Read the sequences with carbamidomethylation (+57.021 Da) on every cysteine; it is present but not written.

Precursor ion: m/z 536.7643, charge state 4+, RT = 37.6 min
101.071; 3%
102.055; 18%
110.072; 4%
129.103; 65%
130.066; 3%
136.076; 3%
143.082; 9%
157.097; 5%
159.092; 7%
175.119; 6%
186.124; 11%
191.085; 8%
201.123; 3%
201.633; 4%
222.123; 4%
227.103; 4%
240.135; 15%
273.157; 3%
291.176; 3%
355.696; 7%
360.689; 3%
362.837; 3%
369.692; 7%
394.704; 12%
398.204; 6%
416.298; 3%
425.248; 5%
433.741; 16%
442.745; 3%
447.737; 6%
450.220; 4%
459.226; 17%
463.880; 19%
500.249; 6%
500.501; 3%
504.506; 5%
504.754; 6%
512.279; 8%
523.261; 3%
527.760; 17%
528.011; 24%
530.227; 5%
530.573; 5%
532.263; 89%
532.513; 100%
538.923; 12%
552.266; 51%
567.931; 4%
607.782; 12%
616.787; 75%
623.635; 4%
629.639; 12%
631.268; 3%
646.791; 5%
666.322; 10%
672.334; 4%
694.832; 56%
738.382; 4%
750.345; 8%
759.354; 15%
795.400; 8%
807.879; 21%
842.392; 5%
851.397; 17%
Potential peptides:
  EKGKSPEGVEWEQEEARR | secure
Molecular formula: C90H142N28O33; Calculated mass: 2143.0294 Da; Precursor error: -0.6 ppm; Explained intensity: 81%; Bond coverage: 13 of 17; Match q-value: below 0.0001; Neutral mass: 2143.028 Da
Annotation: 175.119 [y1 +R] | 201.633 [y3++ +AR] | 394.704 [y6++ +QEE] | 459.226 [y7++ +E] | 552.266 [y8++ +W] | 616.787 [y9++ +E] | 666.322 [y10++ +V] | 694.832 [y11++ +G] | 759.354 [y12++ +E] | 807.879 [y13++ +P] | 538.923 [y13+++] | 851.397 [y14++ +S] | 567.931 [y14+++] | 629.639 [y16+++ +GK] | 672.334 [y17+++ +K] | 504.506 [y17++++] | 450.220 [y7-H2O++] | 607.782 [y9-H2O++] | 750.345 [y12-H2O++] | 842.392 [y14-H2O++] | 240.135 [b2-H2O] | 425.248 [b4-H2O] | 512.279 [b5-H2O] | 738.382 [b7-H2O] | 369.692 [b7-H2O++] | 795.400 [b8-H2O] | 398.204 [b8-H2O++] | 447.737 [b9-H2O++] | 102.055 [a1] | 532.263 [precursor-H2O++++] | 532.513 [precursor-NH3++++] | 129.103 [GV-CO internal] | 157.097 [GV internal] | 186.124 [KG internal] | 227.103 [PE internal] | 273.157 [GKS internal] | 101.071 [immonium Q] | 159.092 [immonium W] | 504.754 [y17++++ isotope]

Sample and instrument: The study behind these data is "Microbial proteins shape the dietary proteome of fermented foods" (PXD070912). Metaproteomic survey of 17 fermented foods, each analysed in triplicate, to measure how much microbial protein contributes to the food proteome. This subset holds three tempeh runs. Sample conditions: material: tempeh; extract: SDS lysate, S-Trap tryptic peptides. The proteins had been digested by trypsin. Tandem mass spectra were obtained on Orbitrap Exploris 480 by means of HCD fragmentation.